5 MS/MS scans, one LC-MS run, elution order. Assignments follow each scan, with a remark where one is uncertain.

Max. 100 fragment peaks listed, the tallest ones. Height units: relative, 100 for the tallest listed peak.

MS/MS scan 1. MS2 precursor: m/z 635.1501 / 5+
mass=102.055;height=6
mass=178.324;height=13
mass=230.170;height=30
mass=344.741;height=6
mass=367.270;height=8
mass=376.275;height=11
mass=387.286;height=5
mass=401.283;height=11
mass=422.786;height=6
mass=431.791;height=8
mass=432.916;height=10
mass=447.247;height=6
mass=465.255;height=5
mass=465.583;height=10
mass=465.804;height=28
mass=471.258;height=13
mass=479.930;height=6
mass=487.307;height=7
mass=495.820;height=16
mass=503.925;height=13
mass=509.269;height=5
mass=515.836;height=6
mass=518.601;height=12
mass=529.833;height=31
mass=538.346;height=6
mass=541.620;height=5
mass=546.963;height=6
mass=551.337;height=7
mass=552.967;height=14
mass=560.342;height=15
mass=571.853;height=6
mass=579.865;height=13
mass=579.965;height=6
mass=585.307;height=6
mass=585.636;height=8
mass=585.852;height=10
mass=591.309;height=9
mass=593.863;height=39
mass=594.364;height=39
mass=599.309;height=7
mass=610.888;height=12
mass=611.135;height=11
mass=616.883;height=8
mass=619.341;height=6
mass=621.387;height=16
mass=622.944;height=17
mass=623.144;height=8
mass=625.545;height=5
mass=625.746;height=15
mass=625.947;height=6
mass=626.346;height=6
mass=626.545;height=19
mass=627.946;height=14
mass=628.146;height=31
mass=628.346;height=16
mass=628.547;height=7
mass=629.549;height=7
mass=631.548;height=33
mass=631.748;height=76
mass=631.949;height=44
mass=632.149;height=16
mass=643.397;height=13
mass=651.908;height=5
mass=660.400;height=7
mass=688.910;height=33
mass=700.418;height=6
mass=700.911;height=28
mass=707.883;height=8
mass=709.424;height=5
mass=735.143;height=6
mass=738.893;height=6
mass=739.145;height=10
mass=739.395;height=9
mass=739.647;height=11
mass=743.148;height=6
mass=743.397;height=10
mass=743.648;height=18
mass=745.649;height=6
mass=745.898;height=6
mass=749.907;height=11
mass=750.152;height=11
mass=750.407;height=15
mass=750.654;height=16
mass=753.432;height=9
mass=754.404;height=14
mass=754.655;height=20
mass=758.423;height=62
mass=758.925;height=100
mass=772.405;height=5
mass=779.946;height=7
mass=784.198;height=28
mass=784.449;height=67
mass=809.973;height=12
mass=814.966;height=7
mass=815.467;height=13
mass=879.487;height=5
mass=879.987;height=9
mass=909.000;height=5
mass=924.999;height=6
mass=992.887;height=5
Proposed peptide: [TMT6plex]-TK[TMT6plex]LEQQVDDLEGSLEQEK[TMT6plex]K[TMT6plex] with a calcium ion in place of two protons (+37.947 Da); the site is not settled - 90%
Identified fragments:
  102.06 imm(E)
  230.17 whole tag
  344.74 b2^2
  367.27 y2^2
  376.28 y1
  401.28 b3^2
  422.79 y3-H2O^2
  431.79 y3^2
  465.80 b4^2
  487.31 y4-NH3^2
  495.82 y4^2
  529.83 b5^2
  551.34 y5-H2O^2
  552.97 y10^3
  560.34 y5^2
  591.31 y11^3
  593.86 b6^2
  594.36 b6^2 13C
  616.88 y6^2
  631.55 p-H2O^5
  631.75 p-NH3^5
  631.95 p-NH3^5 13C
  632.15 p-NH3^5 13C2
  643.40 b7^2
  660.40 y7^2
  688.91 y8^2
  700.91 b8^2
  749.91 b9-NH3^2
  750.41 b9-NH3^2 13C
  758.42 b9^2
  758.93 b9^2 13C
  772.41 y9^2
  814.97 b10^2

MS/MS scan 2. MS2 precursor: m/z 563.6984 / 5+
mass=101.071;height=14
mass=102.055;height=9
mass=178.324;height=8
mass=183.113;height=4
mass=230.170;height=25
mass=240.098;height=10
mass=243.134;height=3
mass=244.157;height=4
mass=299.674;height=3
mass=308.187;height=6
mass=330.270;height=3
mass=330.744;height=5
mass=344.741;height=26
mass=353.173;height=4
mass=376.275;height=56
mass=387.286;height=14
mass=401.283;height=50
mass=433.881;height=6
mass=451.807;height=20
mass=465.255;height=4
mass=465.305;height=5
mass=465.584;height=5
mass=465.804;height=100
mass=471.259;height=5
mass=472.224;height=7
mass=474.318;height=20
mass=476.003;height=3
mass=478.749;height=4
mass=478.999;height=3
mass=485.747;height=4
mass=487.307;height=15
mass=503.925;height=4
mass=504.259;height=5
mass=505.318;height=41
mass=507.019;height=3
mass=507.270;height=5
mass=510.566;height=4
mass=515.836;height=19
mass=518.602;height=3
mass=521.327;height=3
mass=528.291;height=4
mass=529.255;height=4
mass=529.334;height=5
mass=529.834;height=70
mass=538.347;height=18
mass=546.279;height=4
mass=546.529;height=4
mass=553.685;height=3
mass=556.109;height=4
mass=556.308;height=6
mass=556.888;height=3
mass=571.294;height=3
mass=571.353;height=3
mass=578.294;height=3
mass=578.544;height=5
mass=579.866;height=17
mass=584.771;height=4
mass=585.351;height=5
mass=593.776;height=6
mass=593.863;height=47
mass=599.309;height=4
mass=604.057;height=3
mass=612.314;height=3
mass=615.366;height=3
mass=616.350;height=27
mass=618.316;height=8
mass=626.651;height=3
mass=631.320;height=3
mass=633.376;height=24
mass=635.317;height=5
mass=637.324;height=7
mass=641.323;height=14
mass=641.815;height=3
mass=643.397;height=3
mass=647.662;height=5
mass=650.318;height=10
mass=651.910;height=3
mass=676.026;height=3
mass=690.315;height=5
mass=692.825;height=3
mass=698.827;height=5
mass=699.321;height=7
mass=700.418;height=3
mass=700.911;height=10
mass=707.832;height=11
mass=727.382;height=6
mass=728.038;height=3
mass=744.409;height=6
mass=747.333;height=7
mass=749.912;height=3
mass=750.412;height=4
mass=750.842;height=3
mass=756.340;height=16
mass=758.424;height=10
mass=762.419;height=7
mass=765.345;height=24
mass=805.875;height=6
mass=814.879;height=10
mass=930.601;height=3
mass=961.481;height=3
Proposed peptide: [TMT6plex]-TK[TMT6plex]LEQQVDDLEGSLEQEK[TMT6plex] plus a calcium ion in place of two protons (+37.947 Da), site not determined - 90%
Identified fragments:
  101.07 imm(Q)
  102.06 imm(E)
  230.17 whole tag
  243.13 internal-LE
  244.16 y2-H2O^2
  308.19 y3-H2O^2
  344.74 b2^2
  376.28 y1
  401.28 b3^2
  465.80 b4^2
  487.31 y2-H2O
  505.32 y2
  529.83 b5^2
  584.77 y8-H2O^2
  585.35 b6-NH3^2
  593.78 y8^2
  593.86 b6^2
  615.37 y3-H2O
  616.35 y3-NH3
  633.38 y3
  643.40 b7^2
  650.32 y9^2
  698.83 y10-H2O^2
  699.32 y10-NH3^2
  700.91 b8^2
  707.83 y10^2
  744.41 y4-H2O
  749.91 b9-NH3^2
  750.41 b9-NH3^2 13C
  756.34 y11-H2O^2
  758.42 b9^2
  762.42 y4
  765.35 y11^2
  805.88 y12-H2O^2
  814.88 y12^2
  930.60 b4
  961.48 b13-H2O^2

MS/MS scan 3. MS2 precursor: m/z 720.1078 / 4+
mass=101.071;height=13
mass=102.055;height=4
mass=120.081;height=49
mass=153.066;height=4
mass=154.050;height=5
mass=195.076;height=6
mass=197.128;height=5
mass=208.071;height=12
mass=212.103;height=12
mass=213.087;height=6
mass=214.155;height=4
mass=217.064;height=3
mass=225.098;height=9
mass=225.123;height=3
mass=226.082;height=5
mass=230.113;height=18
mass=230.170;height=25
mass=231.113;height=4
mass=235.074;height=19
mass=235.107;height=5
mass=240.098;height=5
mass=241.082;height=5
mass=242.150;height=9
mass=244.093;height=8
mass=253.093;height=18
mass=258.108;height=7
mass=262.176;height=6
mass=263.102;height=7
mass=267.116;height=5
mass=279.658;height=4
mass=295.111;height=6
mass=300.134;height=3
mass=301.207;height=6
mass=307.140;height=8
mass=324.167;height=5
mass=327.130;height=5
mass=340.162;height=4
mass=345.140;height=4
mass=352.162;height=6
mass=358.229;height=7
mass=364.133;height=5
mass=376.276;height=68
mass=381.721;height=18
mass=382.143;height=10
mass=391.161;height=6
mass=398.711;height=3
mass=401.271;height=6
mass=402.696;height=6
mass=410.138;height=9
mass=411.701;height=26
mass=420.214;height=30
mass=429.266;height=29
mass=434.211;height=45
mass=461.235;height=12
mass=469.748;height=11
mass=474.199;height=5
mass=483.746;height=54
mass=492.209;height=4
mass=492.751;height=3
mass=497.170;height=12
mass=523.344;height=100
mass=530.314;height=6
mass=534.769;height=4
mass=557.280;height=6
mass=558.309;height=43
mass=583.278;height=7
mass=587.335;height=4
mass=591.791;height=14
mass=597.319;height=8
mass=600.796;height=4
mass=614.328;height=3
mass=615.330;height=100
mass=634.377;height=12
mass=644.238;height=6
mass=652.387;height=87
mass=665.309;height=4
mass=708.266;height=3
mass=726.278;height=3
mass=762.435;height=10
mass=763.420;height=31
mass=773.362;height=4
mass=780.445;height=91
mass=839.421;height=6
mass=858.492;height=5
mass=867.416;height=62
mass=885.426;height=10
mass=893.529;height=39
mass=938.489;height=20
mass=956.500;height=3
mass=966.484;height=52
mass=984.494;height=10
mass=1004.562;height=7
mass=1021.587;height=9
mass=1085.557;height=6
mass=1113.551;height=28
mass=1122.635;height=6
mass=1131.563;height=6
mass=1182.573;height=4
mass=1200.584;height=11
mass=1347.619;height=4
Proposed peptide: [TMT6plex]-AGAEGSS[Dehydrated]NVFSM[Oxidation]FDQTQIQEFK[TMT6plex] - 45%; or [TMT6plex]-AGAEGS[Dehydrated]SNVFSM[Oxidation]FDQTQIQEFK[TMT6plex] - 45%
Identified fragments (first sequence):
  101.07 imm(Q)
  102.06 imm(E)
  120.08 imm(F)
  212.10 internal-QT-H2O
  214.16 internal-QI-CO
  217.06 internal-SM[Oxidation]-H2O
  230.11 internal-QT
  230.17 whole tag
  235.07 internal-SM[Oxidation]
  235.11 internal-FS
  240.10 internal-QE-H2O
  242.15 internal-QI
  244.09 internal-DQ
  258.11 internal-QE
  262.18 y2^2
  263.10 internal-FD
  267.12 internal-M[Oxidation]F-CO
  295.11 internal-M[Oxidation]F
  301.21 b1
  327.13 internal-DQT-H2O
  345.14 internal-DQT
  358.23 b2
  364.13 internal-FSM[Oxidation]-H2O
  376.28 y1
  381.72 y4-H2O^2
  382.14 internal-FSM[Oxidation]
  391.16 internal-FDQ
  401.27 a3
  410.14 internal-M[Oxidation]FD
  429.27 b3
  492.21 internal-FDQT
  497.17 internal-SM[Oxidation]FD
  523.34 y2
  530.31 a4
  558.31 b4
  587.34 a5
  597.32 b5-H2O
  615.33 b5
  634.38 y3-H2O
  652.39 y3
  762.44 y4-H2O
  763.42 y4-NH3
  780.45 y4
  867.42 b8-H2O
  885.43 b8
  893.53 y5
  956.50 a9
  966.48 b9-H2O
  984.49 b9
  1004.56 y6-NH3
  1021.59 y6
  1113.55 b10-H2O
  1122.64 y7
  1131.56 b10
  1200.58 b11-H2O
  1347.62 b12-H2O

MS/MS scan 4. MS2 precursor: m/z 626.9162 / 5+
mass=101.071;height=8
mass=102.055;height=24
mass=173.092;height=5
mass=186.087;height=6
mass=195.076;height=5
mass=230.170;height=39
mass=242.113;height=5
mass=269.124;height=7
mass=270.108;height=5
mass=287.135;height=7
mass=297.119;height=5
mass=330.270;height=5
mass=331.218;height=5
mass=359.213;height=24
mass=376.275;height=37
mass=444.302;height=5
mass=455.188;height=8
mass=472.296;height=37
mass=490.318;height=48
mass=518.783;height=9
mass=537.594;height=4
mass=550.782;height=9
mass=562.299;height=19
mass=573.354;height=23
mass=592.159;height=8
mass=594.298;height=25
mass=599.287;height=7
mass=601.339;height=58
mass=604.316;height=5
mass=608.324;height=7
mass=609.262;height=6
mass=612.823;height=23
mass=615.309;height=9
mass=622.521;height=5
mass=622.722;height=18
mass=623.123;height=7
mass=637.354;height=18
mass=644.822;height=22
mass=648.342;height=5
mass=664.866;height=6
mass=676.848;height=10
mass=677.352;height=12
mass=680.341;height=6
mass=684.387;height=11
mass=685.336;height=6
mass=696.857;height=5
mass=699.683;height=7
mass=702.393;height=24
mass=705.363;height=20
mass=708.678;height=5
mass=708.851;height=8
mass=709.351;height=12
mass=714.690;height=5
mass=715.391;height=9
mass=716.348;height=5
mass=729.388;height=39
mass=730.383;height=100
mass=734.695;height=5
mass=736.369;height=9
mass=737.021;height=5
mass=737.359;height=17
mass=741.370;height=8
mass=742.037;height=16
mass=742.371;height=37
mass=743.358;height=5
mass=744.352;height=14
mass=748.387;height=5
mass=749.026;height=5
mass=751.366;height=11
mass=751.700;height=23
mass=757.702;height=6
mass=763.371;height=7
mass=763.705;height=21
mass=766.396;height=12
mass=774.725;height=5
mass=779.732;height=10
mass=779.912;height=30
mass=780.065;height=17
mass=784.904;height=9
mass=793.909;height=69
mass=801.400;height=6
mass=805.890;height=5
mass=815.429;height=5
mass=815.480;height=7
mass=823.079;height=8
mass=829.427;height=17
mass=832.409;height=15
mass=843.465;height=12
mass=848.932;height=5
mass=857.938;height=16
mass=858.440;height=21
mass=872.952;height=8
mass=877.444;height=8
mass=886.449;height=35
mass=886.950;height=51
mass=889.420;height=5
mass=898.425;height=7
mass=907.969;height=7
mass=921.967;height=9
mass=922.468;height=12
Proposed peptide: [TMT6plex]-ELEEISERLEEAGGATSAQIEM[Oxidation]NK[TMT6plex] with a sodium ion in place of a proton (+21.982 Da) (unlocalised) - 90%
Identified fragments:
  101.07 imm(Q)
  102.06 imm(E)
  173.09 internal-AT
  186.09 internal-AGG
  230.17 whole tag
  269.12 internal-SAQ-H2O
  287.14 internal-SAQ
  331.22 a1
  359.21 b1
  376.28 y1
  444.30 a2
  472.30 b2
  490.32 y2
  518.78 y7-CH4SO^2
  550.78 y7^2
  562.30 y8-CH4SO^2
  573.35 y3-CH4SO
  594.30 y8^2
  601.34 b3
  608.32 b8^2
  612.82 y9-CH4SO^2
  637.35 y3
  644.82 y9^2
  648.34 y10-CH4SO^2
  664.87 b9^2
  676.85 y11-CH4SO^2
  677.35 y11-CH4SO^2 13C
  680.34 y10^2
  705.36 y12-CH4SO^2
  708.85 y11^2
  709.35 y11^2 13C
  729.39 b10^2
  730.38 b4
  737.36 y12^2
  763.37 y19^3
  784.90 b11-H2O^2
  793.91 b11^2
  829.43 b12^2
  843.47 b5
  848.93 b13-H2O^2
  857.94 b13^2
  858.44 b13^2 13C
  877.44 b14-H2O^2
  886.45 b14^2
  886.95 b14^2 13C
  921.97 b15^2
  922.47 b15^2 13C

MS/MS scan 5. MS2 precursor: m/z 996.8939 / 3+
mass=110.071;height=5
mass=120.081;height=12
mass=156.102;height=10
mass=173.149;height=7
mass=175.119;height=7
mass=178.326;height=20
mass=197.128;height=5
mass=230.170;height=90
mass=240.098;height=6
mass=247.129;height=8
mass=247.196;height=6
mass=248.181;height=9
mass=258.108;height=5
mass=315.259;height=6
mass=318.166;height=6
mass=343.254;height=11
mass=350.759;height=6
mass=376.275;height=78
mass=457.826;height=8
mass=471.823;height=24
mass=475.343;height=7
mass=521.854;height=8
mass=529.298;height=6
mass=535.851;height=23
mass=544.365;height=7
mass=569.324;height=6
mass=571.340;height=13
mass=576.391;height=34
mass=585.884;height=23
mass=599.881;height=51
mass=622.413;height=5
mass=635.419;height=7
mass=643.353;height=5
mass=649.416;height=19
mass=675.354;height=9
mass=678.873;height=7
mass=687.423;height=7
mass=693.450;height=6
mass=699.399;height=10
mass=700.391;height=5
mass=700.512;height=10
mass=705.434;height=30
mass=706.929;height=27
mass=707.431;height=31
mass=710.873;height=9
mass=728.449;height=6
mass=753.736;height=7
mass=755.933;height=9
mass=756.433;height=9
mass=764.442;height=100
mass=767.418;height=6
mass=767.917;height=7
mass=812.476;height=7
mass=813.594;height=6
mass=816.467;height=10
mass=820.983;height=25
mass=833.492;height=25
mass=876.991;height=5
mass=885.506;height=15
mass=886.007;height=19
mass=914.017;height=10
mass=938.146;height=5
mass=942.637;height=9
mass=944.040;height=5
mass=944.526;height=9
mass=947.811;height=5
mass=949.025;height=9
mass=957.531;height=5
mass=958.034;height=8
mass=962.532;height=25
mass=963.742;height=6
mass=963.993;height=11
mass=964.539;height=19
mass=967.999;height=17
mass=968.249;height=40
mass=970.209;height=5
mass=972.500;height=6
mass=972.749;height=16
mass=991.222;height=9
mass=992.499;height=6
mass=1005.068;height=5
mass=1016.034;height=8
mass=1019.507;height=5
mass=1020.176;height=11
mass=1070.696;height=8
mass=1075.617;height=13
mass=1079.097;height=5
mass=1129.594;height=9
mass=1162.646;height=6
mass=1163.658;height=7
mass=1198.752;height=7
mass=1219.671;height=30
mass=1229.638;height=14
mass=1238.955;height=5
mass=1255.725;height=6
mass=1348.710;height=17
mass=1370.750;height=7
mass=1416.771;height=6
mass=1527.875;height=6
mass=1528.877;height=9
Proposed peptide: [TMT6plex]-IK[TMT6plex]LEQQVDDLEGSLEQEK[Lactyl]K[TMT6plex] - 75%; or something else - 25%
Identified fragments:
  230.17 whole tag
  240.10 internal-EQ-H2O
  258.11 internal-EQ
  315.26 a1
  343.25 b1
  350.76 b2^2
  376.28 y1
  471.82 b4^2
  535.85 b5^2
  576.39 y2
  599.88 b6^2
  649.42 b7^2
  687.42 y3-H2O
  700.51 b2
  705.43 y3
  706.93 b8^2
  707.43 b8^2 13C
  728.45 internal-K[TMT6plex]LEQ
  755.93 b9-NH3^2
  756.43 b9-NH3^2 13C
  764.44 b9^2
  812.48 b10-NH3^2
  813.59 b3
  816.47 y4-NH3
  820.98 b10^2
  833.49 y4
  876.99 b11-NH3^2
  885.51 b11^2
  886.01 b11^2 13C
  914.02 b12^2
  942.64 b4
  944.53 y5-H2O
  949.03 b13-NH3^2
  957.53 b13^2
  958.03 b13^2 13C
  962.53 y5
  991.22 p-NH3^3
  1005.07 b14-H2O^2
  1070.70 b5
  1075.62 y6
  1162.65 y7
  1163.66 y7 13C
  1198.75 b6
  1219.67 y8
  1348.71 y9
  1527.88 b9
  1528.88 b9 13C

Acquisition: The sample derives from Mus musculus. Experimental condition: strain: C57BL/6J; material: quadriceps muscle; extract: TiO2 phosphopeptide enrichment (acetyl-lysine flow-through); sex: female; mixed groups: young, aged, aged + Corylin, pooled reference. Proteins were proteolysed with trypsin. Measurements were performed with Orbitrap Fusion Lumos as the instrument.